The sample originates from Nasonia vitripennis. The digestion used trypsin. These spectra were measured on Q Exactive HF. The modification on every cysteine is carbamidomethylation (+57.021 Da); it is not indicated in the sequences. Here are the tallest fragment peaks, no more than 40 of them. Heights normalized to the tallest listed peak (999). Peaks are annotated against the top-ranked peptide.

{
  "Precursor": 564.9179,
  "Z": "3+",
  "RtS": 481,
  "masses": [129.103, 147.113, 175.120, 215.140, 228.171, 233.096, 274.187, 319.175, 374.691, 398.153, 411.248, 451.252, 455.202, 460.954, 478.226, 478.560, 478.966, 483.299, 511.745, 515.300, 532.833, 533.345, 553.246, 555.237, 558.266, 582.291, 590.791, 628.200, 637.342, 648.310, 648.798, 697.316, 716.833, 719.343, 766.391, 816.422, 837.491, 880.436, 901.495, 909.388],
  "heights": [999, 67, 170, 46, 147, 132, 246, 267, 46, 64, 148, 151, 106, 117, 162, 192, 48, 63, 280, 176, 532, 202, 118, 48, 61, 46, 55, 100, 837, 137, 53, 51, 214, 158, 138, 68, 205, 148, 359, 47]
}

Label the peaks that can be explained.
175.120 y1; 274.187 y2; 411.248 y3; 637.342 y5; 319.175 y5(2+); 766.391 y6; 880.436 y7; 590.791 y10(2+); 648.310 y11(2+); 716.833 y12(2+); 478.226 y12(3+); 398.153 b3; 628.200 b5; 374.691 y6-18(2+); 233.096 a2; 478.560 y12(3+) isotope

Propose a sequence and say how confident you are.
MEHDDGKNEPEHVR
Conf.: 99%
Lower-ranked matches: none